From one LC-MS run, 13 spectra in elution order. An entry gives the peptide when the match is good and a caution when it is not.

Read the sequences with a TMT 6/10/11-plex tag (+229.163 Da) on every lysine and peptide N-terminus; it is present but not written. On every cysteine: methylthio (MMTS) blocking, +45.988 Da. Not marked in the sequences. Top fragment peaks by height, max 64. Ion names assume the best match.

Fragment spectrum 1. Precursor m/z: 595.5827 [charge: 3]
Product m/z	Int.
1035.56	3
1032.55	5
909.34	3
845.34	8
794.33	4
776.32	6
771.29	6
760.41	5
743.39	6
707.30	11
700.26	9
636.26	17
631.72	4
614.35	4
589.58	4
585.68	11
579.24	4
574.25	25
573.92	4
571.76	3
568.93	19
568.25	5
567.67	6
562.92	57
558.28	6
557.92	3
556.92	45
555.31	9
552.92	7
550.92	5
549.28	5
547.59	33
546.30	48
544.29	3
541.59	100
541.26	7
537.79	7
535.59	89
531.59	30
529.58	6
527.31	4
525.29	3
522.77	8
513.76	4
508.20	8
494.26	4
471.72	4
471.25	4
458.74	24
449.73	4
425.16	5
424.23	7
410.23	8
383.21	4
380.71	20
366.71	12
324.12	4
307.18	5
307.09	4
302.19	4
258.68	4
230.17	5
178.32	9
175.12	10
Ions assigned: 175.12 y1 +R; 324.12 y2 +C; 425.16 y3 +T; 700.26 y6 +GAM(ox); 771.29 y7 +A; 760.41 b5; 380.71 b5++; 571.76 b9++; 307.09 y2-NH3; 508.20 y4-CH4SO; 579.24 y5-CH4SO; 636.26 y6-CH4SO; 707.30 y7-CH4SO; 794.33 y8-CH4SO; 527.31 b3-NH3; 614.35 b4-NH3; 307.18 b4-H2O++; 743.39 b5-NH3; 458.74 b7-H3PO4++; 494.26 b8-H3PO4++; 522.77 b9-H3PO4++; 558.28 b10-H3PO4++; 562.92 parent-H3PO4+++; 574.25 parent-CH4SO+++; 589.58 parent-H2O+++; 230.17 intact tag
Assignment: RASSQ(deam)S(ph)SAGAM(ox)TCR
Chance of being right: 50%
Precursor neutral mass: 1783.726 Da

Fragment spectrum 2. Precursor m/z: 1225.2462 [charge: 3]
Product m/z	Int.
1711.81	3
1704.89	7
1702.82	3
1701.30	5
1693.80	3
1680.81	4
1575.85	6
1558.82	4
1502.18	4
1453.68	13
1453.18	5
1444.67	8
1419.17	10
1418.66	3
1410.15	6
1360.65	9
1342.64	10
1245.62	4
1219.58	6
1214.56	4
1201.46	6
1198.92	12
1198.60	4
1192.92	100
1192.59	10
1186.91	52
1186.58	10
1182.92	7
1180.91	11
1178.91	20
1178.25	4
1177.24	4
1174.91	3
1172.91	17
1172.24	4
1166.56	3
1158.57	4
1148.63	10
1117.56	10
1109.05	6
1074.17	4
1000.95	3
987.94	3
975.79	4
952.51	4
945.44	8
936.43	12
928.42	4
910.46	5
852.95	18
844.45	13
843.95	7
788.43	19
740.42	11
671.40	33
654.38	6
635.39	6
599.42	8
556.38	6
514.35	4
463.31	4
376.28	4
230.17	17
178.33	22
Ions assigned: 376.28 y1 +K; 463.31 y2 +S; 635.39 y4 +TA; 952.51 y7 +TSQ(deam); 1148.63 y9 +PV; 1502.18 y25++; 556.38 b3 +GLR; 671.40 b4 +D; 1245.62 b10; 1360.65 b11 +D; 945.44 b15++; 843.95 y14-H3PO4++; 1453.18 y25-H3PO4++; 654.38 b4-NH3; 740.42 b5-H2O; 1342.64 b11-H2O; 936.43 b15-H2O++; 1000.95 b16-H2O++; 1214.56 b20-H3PO4++; 1192.59 parent-H3PO4+++; 1219.58 parent-NH3+++; 230.17 intact tag; 844.45 y14-H3PO4++ iso1; 1453.68 y25-H3PO4++ iso1
Assignment: GLRDSPSSSEDREEDEPS(ph)SRPVTSQ(deam)TASK
Chance of being right: 90%
Modified residues: phosphorylation on S18 and deamidation on Q25; Explained intensity: 33%; Precursor neutral mass: 3672.717 Da

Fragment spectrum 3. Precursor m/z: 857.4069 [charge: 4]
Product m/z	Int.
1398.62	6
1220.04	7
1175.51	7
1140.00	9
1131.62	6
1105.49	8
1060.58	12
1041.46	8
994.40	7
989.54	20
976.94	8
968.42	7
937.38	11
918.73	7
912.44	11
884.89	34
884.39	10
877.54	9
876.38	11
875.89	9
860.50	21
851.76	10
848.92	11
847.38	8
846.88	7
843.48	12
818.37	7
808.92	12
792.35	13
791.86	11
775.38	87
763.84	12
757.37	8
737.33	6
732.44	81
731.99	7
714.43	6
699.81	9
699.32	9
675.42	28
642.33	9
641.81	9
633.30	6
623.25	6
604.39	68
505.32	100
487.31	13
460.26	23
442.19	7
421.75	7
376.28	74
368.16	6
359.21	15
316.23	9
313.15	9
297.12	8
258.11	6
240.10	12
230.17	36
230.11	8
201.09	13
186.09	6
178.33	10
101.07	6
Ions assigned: 376.28 y1 +K; 505.32 y2 +E; 604.39 y3 +V; 675.42 y4 +A; 732.44 y5 +G; 860.50 y6 +Q; 989.54 y7 +E; 1060.58 y8 +A; 1131.62 y9 +A; 359.21 b1 +E; 460.26 b2 +T; 775.38 b4 +PW(diox); 912.44 b5 +H; 641.81 b9++; 699.32 b10++ +D; 791.86 b12++ +QG; 884.39 b14++ +QG; 487.31 y2-H2O; 714.43 y5-H2O; 843.48 y6-NH3; 421.75 y6-H2O++; 757.37 b4-H2O; 846.88 b13-H2O++; 847.38 b13-NH3++; 875.89 b14-NH3++; 1140.00 b19-NH3++; 1175.51 b20-NH3++; 186.09 internal GQ; 201.09 internal AE; 230.11 internal SAA; 240.10 internal QE-H2O; 258.11 internal QE; 313.15 internal PSQ; 442.19 internal PSQE; 101.07 Imm-Q; 230.17 intact tag; 699.81 b10++ iso1; 876.38 b14-NH3++ iso1
Assignment: ETPW(diox)HGQGQDQGQGPSQESAAEQGAVEK
Chance of being right: 90%
Modified residues: dioxidation on W4; Explained intensity: 76%; Precursor neutral mass: 3425.598 Da

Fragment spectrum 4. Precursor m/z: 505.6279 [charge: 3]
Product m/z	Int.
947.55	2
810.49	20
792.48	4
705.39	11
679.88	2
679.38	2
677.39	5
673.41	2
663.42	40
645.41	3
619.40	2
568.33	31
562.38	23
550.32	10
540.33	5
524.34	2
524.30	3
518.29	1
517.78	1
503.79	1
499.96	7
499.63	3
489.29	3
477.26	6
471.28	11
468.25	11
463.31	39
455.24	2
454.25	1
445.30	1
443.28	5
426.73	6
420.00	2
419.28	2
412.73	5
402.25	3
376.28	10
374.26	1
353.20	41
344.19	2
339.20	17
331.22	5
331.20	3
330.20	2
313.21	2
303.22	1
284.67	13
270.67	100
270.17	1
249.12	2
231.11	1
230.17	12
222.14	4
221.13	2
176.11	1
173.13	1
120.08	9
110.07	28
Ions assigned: 376.28 y1 +K; 463.31 y2 +S; 562.38 y3 +V; 663.42 y4 +T; 810.49 y5 +F; 947.55 y6 +H; 331.22 b1 +T; 402.25 b2 +A; 471.28 b3 +S(-h2o); 568.33 b4 +P; 705.39 b5 +H; 353.20 b5++; 426.73 b6++ +F; 477.26 b7++ +T; 445.30 y2-H2O; 645.41 y4-H2O; 792.48 y5-H2O; 550.32 b4-H2O; 344.19 b5-H2O++; 468.25 b7-H2O++; 517.78 b8-H2O++; 303.22 a1; 374.26 a2; 443.28 a3; 540.33 a4; 677.39 a5; 499.63 parent-H2O+++; 221.13 internal FT-CO; 231.11 internal FT-H2O; 249.12 internal FT; 110.07 Imm-H; 120.08 Imm-F; 230.17 intact tag; 518.29 b8-H2O++ iso1
Assignment: TAS(-h2o)PHFTVSK
Chance of being right: 80%
Precursor neutral mass: 1513.862 Da

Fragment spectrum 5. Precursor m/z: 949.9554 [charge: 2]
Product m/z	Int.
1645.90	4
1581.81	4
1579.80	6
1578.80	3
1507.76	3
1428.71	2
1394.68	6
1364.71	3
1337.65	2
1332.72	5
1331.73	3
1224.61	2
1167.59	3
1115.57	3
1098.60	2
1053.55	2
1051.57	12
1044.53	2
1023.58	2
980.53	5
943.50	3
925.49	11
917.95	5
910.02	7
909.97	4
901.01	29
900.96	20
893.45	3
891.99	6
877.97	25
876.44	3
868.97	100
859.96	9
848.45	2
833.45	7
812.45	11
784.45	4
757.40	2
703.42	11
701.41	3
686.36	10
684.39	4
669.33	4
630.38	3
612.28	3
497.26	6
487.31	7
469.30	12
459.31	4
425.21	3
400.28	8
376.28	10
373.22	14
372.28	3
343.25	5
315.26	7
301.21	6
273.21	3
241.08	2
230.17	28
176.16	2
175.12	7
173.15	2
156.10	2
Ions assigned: 175.12 y1 +R; 373.22 y3 +PT; 343.25 b1 +L; 400.28 b2 +G; 487.31 b3 +S; 876.44 b6 +M(ox)NQ; 1044.53 b8 +PA; 1115.57 b9 +A; 686.36 y6-H3PO4; 757.40 y7-H3PO4; 925.49 y9-H3PO4; 1053.55 y10-H3PO4; 1167.59 y11-H3PO4; 469.30 b3-H2O; 684.39 b5-CH4SO; 812.45 b6-CH4SO; 980.53 b8-CH4SO; 1051.57 b9-CH4SO; 1428.71 b12-H3PO4; 315.26 a1; 372.28 a2; 459.31 a3; 848.45 a6; 900.96 parent-H3PO4++; 917.95 parent-CH4SO++; 230.17 intact tag
Assignment: LGSM(ox)NQPAAPFS(ph)PTR
Chance of being right: 99%
Modified residues: oxidation on M4 and phosphorylation on S12; Explained intensity: 39%; Precursor neutral mass: 1897.896 Da; Specificity: one end was not made by the enzyme

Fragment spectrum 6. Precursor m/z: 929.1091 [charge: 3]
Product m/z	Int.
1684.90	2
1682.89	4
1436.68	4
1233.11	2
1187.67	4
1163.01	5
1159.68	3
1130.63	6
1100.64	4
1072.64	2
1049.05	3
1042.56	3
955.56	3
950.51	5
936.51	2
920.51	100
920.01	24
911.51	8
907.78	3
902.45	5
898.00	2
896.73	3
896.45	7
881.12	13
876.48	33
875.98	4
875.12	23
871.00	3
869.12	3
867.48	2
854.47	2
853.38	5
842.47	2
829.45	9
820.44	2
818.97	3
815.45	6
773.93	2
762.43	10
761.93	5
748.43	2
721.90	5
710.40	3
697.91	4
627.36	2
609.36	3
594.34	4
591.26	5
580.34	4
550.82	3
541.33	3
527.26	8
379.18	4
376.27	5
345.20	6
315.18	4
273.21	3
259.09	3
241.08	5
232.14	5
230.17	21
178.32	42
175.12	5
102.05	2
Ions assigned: 175.12 y1 +R; 232.14 y2 +G; 1100.64 b8; 550.82 b8++; 1187.67 b9 +S; 594.34 b9++; 721.90 b12++ +PGT; 829.45 b14++ +SQ; 950.51 b16++ +IE; 541.33 b3-NH3; 842.47 b6-NH3; 955.56 b7-NH3; 820.44 b14-H2O++; 1049.05 b18-H3PO4++; 1072.64 a8; 1159.68 a9; 896.45 parent-H3PO4+++; 102.05 Imm-E; 230.17 intact tag
Assignment: TARPFGIQSPGTSQIEQS(ph)PMMGR
Chance of being right: 90%
Modified residues: phosphorylation on S18; Explained intensity: 19%; Precursor neutral mass: 2784.305 Da

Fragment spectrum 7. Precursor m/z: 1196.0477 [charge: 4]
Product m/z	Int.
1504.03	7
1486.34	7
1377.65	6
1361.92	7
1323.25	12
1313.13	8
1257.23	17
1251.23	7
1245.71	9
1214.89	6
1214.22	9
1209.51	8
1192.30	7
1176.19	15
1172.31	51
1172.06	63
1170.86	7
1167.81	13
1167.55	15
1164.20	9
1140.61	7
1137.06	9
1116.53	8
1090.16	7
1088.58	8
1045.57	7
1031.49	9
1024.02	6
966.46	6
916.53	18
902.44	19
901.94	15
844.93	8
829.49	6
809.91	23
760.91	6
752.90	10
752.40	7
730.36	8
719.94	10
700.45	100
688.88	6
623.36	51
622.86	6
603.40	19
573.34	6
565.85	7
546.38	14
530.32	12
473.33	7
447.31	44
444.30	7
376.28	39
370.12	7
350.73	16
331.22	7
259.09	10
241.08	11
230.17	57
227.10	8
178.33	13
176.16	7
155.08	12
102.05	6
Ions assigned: 376.28 y1 +K; 447.31 y2 +A; 546.38 y3 +V; 603.40 y4 +G; 700.45 y5 +P; 350.73 y5++; 829.49 y6 +E; 916.53 y7 +S; 1045.57 y8 +E; 901.94 y14++; 331.22 b1 +T; 444.30 b2 +L; 573.34 b3 +Q(deam); 530.32 b5++ +KE; 565.85 b6++ +A; 1245.71 b7 +D; 623.36 b7++; 752.40 b9++ +EE; 809.91 b10++ +D; 902.44 b12-NH3++; 966.46 b13-H2O++; 155.08 internal PG; 227.10 internal PE; 241.08 internal EE-H2O; 259.09 internal EE; 102.05 Imm-E; 230.17 intact tag; 752.90 b9++ iso1
Assignment: TLQ(deam)KEADEEDSDEETSYPERS(ph)EQEEELESEPGVAK
Chance of being right: 90%
Modified residues: deamidation on Q3 and phosphorylation on S21; Explained intensity: 57%; Precursor neutral mass: 4780.162 Da

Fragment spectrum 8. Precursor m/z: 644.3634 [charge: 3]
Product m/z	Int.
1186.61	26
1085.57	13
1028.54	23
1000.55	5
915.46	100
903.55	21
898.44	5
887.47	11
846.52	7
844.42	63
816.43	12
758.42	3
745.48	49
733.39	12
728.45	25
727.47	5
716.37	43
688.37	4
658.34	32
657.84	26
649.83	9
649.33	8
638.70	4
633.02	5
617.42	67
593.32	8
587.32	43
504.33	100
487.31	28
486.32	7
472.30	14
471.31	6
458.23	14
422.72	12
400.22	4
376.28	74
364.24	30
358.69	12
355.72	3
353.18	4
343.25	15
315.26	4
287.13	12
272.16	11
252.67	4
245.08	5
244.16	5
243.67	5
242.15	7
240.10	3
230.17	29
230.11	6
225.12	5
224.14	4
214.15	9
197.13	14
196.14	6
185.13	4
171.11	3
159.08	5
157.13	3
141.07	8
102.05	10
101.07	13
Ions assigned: 376.28 y1 +K; 504.33 y2 +Q; 252.67 y2++; 617.42 y3 +L; 745.48 y4 +Q; 846.52 y5 +T; 903.55 y6 +G; 343.25 b1 +I; 472.30 b2 +E; 587.32 b3 +D; 716.37 b4 +E; 844.42 b5 +Q; 915.46 b6 +A; 1028.54 b7 +I; 1085.57 b8 +G; 1186.61 b9 +T; 486.32 y2-H2O; 487.31 y2-NH3; 244.16 y2-NH3++; 727.47 y4-H2O; 728.45 y4-NH3; 898.44 b6-NH3; 315.26 a1; 688.37 a4; 816.43 a5; 887.47 a6; 1000.55 a7; 141.07 internal GT-H2O; 157.13 internal AI-CO; 159.08 internal GT; 171.11 internal IG; 185.13 internal AI; 214.15 internal QL-CO; 230.11 internal TQ; 242.15 internal QL; 245.08 internal ED; 272.16 internal IGT; 287.13 internal GTQ; 400.22 internal IGTQ; 101.07 Imm-Q; 102.05 Imm-E; 230.17 intact tag
Assignment: IEDEQAIGTQLQK
Chance of being right: 75%
Precursor neutral mass: 1930.068 Da

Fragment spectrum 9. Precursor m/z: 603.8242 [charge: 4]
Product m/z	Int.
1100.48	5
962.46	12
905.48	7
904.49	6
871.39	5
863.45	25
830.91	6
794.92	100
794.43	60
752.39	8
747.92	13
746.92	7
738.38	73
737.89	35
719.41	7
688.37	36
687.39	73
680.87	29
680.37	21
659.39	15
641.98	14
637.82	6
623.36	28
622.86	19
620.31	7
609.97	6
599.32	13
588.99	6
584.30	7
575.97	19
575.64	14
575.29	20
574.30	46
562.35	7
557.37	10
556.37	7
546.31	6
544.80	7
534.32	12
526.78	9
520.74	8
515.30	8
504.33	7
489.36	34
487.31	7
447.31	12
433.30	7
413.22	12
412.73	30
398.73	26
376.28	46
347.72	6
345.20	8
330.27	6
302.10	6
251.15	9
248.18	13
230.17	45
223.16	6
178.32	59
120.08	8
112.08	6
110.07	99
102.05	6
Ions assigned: 376.28 y1 +K; 489.36 y2 +L; 719.41 y4 +DD; 905.48 y6 +GQ(deam); 623.36 y9++ +ALR; 680.87 y10++ +D; 738.38 y11++ +D; 794.92 y12++ +L; 863.45 y13++ +H; 575.97 y13+++; 345.20 b1 +D; 574.30 b3 +TQ; 687.39 b4 +L; 412.73 b5++ +H; 526.78 b7++ +LD; 584.30 b8++ +D; 962.46 b15++; 641.98 b15+++; 575.29 b8-H2O++; 546.31 a3; 659.39 a4; 599.32 parent-H2O++++; 223.16 internal LH-CO; 251.15 internal LH; 302.10 internal DDA; 110.07 Imm-H; 230.17 intact tag
Assignment: DTQLHLDDALRGQ(deam)DDLK
Chance of being right: 70%
Other candidates: DTQLHLDDALRGQDDLK at M+1 (prob. 15%)
Precursor neutral mass: 2411.268 Da

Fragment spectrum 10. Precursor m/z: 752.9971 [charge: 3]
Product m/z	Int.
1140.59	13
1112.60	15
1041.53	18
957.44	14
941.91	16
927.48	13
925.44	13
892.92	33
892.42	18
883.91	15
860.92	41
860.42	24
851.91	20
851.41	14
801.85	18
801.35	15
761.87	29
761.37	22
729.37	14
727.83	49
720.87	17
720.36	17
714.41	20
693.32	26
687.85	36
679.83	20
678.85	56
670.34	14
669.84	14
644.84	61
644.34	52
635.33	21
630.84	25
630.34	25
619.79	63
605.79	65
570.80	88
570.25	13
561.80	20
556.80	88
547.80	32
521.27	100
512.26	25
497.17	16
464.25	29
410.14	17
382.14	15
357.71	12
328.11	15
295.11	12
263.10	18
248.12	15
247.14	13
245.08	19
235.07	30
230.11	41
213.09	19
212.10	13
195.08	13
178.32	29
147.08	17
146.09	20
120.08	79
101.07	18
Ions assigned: 147.08 y1 +Q; 248.12 y2 +T; 714.41 b5; 357.71 b5++; 570.25 b9++; 619.79 b10++ +V; 693.32 b11++ +F; 230.11 y2-H2O; 927.48 b8-H3PO4; 464.25 b8-H3PO4++; 1041.53 b9-H3PO4; 521.27 b9-H3PO4++; 1140.59 b10-H3PO4; 570.80 b10-H3PO4++; 644.34 b11-H3PO4++; 687.85 b12-H3PO4++; 727.83 b12-H2O++; 761.37 b13-H3PO4++; 801.35 b13-H2O++; 892.42 b15-H3PO4++; 235.07 internal SM(ox); 263.10 internal FD; 295.11 internal M(ox)F; 382.14 internal FSM(ox); 410.14 internal M(ox)FD; 497.17 internal SM(ox)FD; 101.07 Imm-Q; 120.08 Imm-F; 644.84 b11-H3PO4++ iso1; 761.87 b13-H3PO4++ iso1; 801.85 b13-H2O++ iso1; 892.92 b15-H3PO4++ iso1
Assignment: RAGAEGS(ph)SNVFSM(ox)FDQTQ
Chance of being right: 55%
Other candidates: RAGAEGSS(ph)NVFSM(ox)FDQTQ (prob. 45%)
Precursor neutral mass: 2255.969 Da

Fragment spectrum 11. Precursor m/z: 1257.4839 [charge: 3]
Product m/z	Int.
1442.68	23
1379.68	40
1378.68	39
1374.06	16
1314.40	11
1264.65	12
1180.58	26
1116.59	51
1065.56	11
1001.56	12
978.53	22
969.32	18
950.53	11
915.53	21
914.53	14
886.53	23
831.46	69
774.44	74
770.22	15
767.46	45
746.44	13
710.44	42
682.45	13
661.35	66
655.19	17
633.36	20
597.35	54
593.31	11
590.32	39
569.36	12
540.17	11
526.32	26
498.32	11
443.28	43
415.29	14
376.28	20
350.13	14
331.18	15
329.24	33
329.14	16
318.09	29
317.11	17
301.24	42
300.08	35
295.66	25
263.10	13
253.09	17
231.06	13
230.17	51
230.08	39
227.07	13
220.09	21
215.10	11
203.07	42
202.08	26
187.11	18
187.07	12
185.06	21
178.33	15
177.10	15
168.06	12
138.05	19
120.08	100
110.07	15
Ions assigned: 220.09 y2 +NS; 329.24 b1 +V; 443.28 b2 +N; 590.32 b3 +M(ox); 661.35 b4 +A; 774.44 b5 +L; 831.46 b6 +G; 978.53 b7 +F; 1065.56 b8 +S; 1180.58 b9 +D; 1442.68 b11 +FD; 202.08 y2-H2O; 203.07 y2-NH3; 317.11 y3-H2O; 318.09 y3-NH3; 526.32 b3-CH4SO; 597.35 b4-CH4SO; 710.44 b5-CH4SO; 767.46 b6-CH4SO; 914.53 b7-CH4SO; 1001.56 b8-CH4SO; 1116.59 b9-CH4SO; 1378.68 b11-CH4SO; 301.24 a1; 415.29 a2; 633.36 a4; 746.44 a5; 950.53 a7; 187.07 internal EG; 187.11 internal DV-CO; 215.10 internal DV; 230.08 internal ND; 231.06 internal DD; 253.09 internal DH; 263.10 internal DF; 329.14 internal NDV; 350.13 internal FSD; 110.07 Imm-H; 120.08 Imm-F; 230.17 intact tag; 1379.68 b11-CH4SO iso1
Assignment: VNM(ox)ALGFSDFDLS(ph)EGDDDDHDGDDAENDVDNS
Chance of being right: 90%
Modified residues: oxidation on M3 and phosphorylation on S13; Explained intensity: 77%; Precursor neutral mass: 3769.430 Da; Specificity: one end was not made by the enzyme

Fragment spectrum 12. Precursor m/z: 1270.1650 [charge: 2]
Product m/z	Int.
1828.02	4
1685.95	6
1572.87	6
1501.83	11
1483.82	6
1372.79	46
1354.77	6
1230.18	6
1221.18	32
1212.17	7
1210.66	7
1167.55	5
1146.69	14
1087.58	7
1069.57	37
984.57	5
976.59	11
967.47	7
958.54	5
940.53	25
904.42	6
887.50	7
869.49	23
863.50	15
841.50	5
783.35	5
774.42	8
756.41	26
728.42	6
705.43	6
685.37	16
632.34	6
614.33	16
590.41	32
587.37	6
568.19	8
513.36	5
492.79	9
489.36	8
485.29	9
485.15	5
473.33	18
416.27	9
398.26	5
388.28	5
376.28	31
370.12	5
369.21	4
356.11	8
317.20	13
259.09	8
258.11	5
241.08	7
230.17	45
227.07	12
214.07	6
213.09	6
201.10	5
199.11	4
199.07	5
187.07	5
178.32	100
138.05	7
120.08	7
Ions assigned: 376.28 y1 +K; 489.36 y2 +L; 590.41 y3 +T; 705.43 y4 +D; 863.50 y6 +GT; 976.59 y7 +L; 1146.69 y9 +GL; 1372.79 y11 +PE; 1501.83 y12 +Q(deam); 1572.87 y13 +A; 1685.95 y14 +L; 1828.02 y16 +AA; 317.20 b1 +S; 416.27 b2 +V; 783.35 b5 +S(ph)EA; 967.47 b7 +AL; 1167.55 b9 +AQ(deam); 1354.77 y11-H2O; 1483.82 y12-H2O; 398.26 b2-H2O; 485.29 b3-H3PO4; 614.33 b4-H3PO4; 685.37 b5-H3PO4; 756.41 b6-H3PO4; 869.49 b7-H3PO4; 940.53 b8-H3PO4; 1069.57 b9-H3PO4; 388.28 a2; 1221.18 parent-H3PO4++; 187.07 internal EG; 230.17 intact tag
Assignment: SVS(ph)EAALAQ(deam)PEGLLGTDTLK
Chance of being right: 90%
Modified residues: phosphorylation on S3 and deamidation on Q9; Explained intensity: 61%; Precursor neutral mass: 2538.315 Da

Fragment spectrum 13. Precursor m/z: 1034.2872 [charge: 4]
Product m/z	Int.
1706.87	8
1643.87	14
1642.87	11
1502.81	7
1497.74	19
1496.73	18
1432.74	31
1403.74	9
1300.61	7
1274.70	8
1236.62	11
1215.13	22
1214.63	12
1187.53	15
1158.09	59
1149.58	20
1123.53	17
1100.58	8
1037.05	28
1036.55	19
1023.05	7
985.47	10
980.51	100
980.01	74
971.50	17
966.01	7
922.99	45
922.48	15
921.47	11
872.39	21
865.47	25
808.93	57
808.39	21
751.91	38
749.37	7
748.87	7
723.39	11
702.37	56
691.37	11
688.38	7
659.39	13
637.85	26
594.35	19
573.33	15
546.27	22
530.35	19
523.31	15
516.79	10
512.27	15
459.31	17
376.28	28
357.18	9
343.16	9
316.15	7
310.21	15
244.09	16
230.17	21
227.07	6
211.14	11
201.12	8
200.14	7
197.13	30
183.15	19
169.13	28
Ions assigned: 376.28 y1 +K; 523.31 y2 +M(ox); 594.35 y3 +A; 723.39 y4 +E; 872.39 y5 +C; 985.47 y6 +L; 1187.53 y8 +SD; 1300.61 y9 +L; 1496.73 y11 +PV; 748.87 y11++; 1706.87 y13 +PI; 546.27 b3 +SND; 516.79 b5++ +KE; 573.33 b6++ +L; 1274.70 b7 +E; 637.85 b7++; 1403.74 b8 +E; 702.37 b8++; 1502.81 b9 +V; 751.91 b9++; 808.93 b10++ +N; 865.47 b11++ +L; 922.99 b12++ +N(deam); 980.01 b13++ +N; 1036.55 b14++ +I; 1100.58 b15++ +Q; 1158.09 b16++ +D; 1214.63 b17++ +I; 459.31 y2-CH4SO; 530.35 y3-CH4SO; 659.39 y4-CH4SO; 808.39 y5-CH4SO; 921.47 y6-CH4SO; 1123.53 y8-CH4SO; 1236.62 y9-CH4SO; 1432.74 y11-CH4SO; 1642.87 y13-CH4SO; 971.50 b13-NH3++; 1149.58 b16-NH3++; 169.13 internal PV-CO; 183.15 internal IP-CO; 197.13 internal PV; 201.12 internal LS; 211.14 internal IP; 244.09 internal QD; 310.21 internal IPV; 316.15 internal LSD; 343.16 internal EVN; 357.18 internal IQD; 512.27 internal PVLSD; 230.17 intact tag; 749.37 y11++ iso1; 980.51 b13++ iso1; 1037.05 b14++ iso1; 1215.13 b17++ iso1; 1497.74 y11 iso1; 1643.87 y13-CH4SO iso1
Assignment: SNDKELEEVNLN(deam)NIQDIPIPVLSDLCEAM(ox)K
Chance of being right: 70%
Other candidates: SNDKELEEVNLNN(deam)IQDIPIPVLSDLCEAM(ox)K (prob. 25%)
Precursor neutral mass: 4133.120 Da

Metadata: Sample: Mus musculus. Sample conditions: strain: C57BL/6J; material: quadriceps muscle; extract: TiO2 phosphopeptide enrichment (acetyl-lysine flow-through); sex: female; mixed groups: young, aged, aged + Corylin, pooled reference. The digesting enzyme was trypsin. Note that the instrument was Orbitrap Fusion Lumos.